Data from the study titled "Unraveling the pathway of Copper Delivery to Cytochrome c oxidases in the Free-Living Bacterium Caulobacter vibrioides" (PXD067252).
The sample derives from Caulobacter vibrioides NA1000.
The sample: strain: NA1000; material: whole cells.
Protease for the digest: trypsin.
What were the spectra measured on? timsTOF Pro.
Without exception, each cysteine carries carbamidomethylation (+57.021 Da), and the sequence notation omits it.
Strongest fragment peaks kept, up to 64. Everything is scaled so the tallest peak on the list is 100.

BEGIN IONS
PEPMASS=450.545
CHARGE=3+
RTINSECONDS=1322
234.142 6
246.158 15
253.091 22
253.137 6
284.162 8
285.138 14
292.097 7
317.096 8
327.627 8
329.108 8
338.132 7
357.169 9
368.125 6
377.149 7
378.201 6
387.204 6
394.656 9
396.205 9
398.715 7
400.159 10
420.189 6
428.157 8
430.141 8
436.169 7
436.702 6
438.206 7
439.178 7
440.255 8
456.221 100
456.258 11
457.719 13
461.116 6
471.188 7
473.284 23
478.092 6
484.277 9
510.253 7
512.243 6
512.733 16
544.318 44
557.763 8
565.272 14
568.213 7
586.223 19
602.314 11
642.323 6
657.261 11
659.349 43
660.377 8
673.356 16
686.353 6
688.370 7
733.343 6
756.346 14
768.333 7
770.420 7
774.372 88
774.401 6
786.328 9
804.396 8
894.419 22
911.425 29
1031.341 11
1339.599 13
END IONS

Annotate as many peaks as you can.
m/z 246.158: y2
m/z 473.284: y4
m/z 544.318: y5
m/z 659.349: y6
m/z 774.372: y7
m/z 911.425: y8
m/z 456.221: y8++
m/z 565.272: y10++
m/z 439.178: b8++
m/z 456.258: y4-NH3
m/z 642.323: y6-NH3
m/z 894.419: y8-NH3
m/z 394.656: b7-H2O++
m/z 253.091: int. HD
m/z 400.159: int. FHD

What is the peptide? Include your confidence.
GYAFHDDAQVAR
Confidence: 99%

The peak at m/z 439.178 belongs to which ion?
m/z 439.178 corresponds to b8++, i.e. the first 8 residues (GYAFHDDA), charge 2+.

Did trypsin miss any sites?
Zero missed sites.

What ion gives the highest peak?
The ion at m/z 456.221 is y8++, corresponding to the last 8 residues (HDDAQVAR), charge 2+.